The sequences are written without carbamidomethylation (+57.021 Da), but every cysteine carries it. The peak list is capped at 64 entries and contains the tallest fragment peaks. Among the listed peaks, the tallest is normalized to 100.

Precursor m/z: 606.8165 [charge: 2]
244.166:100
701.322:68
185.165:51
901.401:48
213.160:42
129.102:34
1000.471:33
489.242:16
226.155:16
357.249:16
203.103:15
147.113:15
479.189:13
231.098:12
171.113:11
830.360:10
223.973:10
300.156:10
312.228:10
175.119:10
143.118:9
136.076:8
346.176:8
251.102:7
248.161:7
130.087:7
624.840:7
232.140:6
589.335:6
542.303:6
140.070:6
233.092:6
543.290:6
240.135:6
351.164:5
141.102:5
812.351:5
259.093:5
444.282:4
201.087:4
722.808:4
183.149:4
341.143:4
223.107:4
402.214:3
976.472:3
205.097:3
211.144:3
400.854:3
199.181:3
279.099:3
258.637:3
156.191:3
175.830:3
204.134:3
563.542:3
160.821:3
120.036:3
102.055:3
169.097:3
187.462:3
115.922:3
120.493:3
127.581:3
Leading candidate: VLVAEPDQEGR
Probability correct: 99%
Alternatives: -
Chemical formula: C51H85N15O19 | Precursor error: +3.2 ppm | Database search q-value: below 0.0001 | Precursor neutral mass: 1211.618 Da | Residues whose order the peaks leave open: V1-L2, P6-D7, Q8-E9
What each peak is: 102.055 -> immonium E | 143.118 -> VA-CO internal | 171.113 -> VA internal | 175.119 -> y1+ | 185.165 -> a2+ | 201.087 -> AE internal | 213.160 -> b2+ | 232.140 -> y2+ | 300.156 -> VAE internal | 312.228 -> b3+ | 341.143 -> PDQ internal | 351.164 -> y6++ | 489.242 -> y4+ | 701.322 -> y6+ | 812.351 -> y7-H2O+ | 830.360 -> y7+ | 901.401 -> y8+ | 1000.471 -> y9+

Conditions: Sample conditions: organism: Arabidopsis thaliana; strain: Col-0; material: purified chloroplasts from rosette leaves; time: about 9 weeks after sowing; medium: potting mix, short day (10 h light); extract: PreOmics iST lysis, S-trap tryptic digest. Proteins were digested with trypsin. Fragmentation: HCD; instrument: Q Exactive HF.